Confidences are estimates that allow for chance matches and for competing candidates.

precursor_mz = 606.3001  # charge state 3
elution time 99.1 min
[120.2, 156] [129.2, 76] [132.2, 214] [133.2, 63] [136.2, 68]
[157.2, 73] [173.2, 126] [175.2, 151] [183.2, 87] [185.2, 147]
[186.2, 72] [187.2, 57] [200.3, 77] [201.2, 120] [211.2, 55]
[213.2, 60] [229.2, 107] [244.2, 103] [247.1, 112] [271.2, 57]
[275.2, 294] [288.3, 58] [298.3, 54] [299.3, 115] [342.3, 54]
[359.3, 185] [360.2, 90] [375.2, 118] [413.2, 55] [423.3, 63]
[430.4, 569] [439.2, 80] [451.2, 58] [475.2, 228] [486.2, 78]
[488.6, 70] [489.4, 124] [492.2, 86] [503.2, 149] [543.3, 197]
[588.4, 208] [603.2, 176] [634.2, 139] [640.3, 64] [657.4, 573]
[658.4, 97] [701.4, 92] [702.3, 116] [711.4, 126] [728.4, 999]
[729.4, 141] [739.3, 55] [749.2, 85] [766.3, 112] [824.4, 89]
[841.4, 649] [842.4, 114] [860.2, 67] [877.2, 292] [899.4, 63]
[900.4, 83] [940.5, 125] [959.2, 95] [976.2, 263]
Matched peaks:
y7+ 728.4
y8+ 841.4
y6+ 657.4
y4+ 430.4
b2+ 275.2
b7+ 877.2
b8+ 976.2
a4+ 475.2
y5+ 543.3
y3+ 359.3
y1+ 175.2
b4+ 503.2
y7+ isotope 729.4
b5+ 634.2
y7-NH3+ 711.4
y9+ 940.5
y8+ isotope 842.4
a2+ 247.1
y6+ isotope 658.4
b6+ 749.2
b4-NH3+ 486.2
y1-H2O+ 157.2
b8++ 488.6
b7-NH3+ 860.2
y6-NH3+ 640.3
y2+ 288.3
y2-NH3+ 271.2
y3-NH3+ 342.3
Peptide: NC[+57.0215]PMMDQVIANIAALR 0.99
Modified residues: carbamidomethylation on C2
Molecular formula: C75H129N23O23S3
Calculated monoisotopic mass: 1815.8794 Da
Precursor mass error: -0.5 ppm
Share of listed intensity explained: 63%
Cleavages seen: 13 of 15
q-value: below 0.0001
Observed mass: 1815.878 Da

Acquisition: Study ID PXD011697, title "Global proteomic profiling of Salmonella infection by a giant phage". The sample derives from Salmonella phage SPN3US. Recorded for this sample: material: cells; medium: M9CA medium with glucose. Protease: trypsin. The instrument in this experiment was Orbitrap Fusion Lumos. MS2 resolution: low (0.5 m/z tolerance).